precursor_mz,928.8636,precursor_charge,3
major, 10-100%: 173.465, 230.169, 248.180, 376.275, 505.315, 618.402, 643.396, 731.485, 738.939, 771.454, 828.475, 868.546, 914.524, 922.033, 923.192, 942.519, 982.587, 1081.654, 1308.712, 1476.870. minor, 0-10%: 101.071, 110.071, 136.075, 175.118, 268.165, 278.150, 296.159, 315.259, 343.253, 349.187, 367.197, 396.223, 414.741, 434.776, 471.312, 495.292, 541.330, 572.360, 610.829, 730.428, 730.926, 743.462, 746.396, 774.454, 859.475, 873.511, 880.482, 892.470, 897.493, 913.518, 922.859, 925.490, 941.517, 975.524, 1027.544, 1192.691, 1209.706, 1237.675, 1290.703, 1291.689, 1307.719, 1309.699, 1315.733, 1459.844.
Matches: {"(+229.16)-IQTAQGNPPTAPGLQVNHLLEK(+229.16)": "99%"}
Monoisotopic mass: 2783.5700 Da
Matched intensity: 84%
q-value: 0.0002
Species: Chaetomium thermophilum
Order not shown by the fragments: P9-T10, P12-L14
Assignments: y1 376.275, y2 505.315, y3 618.402, y4 731.485, y5 868.546, y5++ 434.776, y6 982.587, y7 1081.654, y7++ 541.330, y8 1209.706, y11 1476.870, y11++ 738.939, y12++ 774.454, y14++ 873.511, y15++ 922.033, b1 343.253, b2 471.312, b3 572.360, b4 643.396, b5 771.454, b6 828.475, b7 942.519, b10 1237.675, b11 1308.712, b18++ 1027.544, y8-NH3 1192.691, y11-NH3 1459.844, y11-NH3++ 730.428, y15-NH3++ 913.518, b7-NH3 925.490, b11-H2O 1290.703, b11-NH3 1291.689, a1 315.259, a5 743.462, a7 914.524, precursor-H2O+++ 922.859, precursor-NH3+++ 923.192, int(PGL) 268.165, int(PPT-H2O) 278.150, int(PPT) 296.159, int(PPTA) 367.197, int(PGLQ) 396.223, int(PGLQV) 495.292, imm Q 101.071, imm H 110.071, intact tag 230.169, y11-NH3++ 13C 730.926

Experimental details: Species of origin: Thermochaetoides thermophila. Conditions of this sample: strain: CGMCC 3.17990; material: mycelium; medium: CCM medium; time: 3 days growth; temperature: 30, 50 and 55 °C mixed in one TMT set; fraction: 15. Protease for the digest: trypsin. Tandem mass spectra were obtained on Q Exactive Plus by means of HCD fragmentation.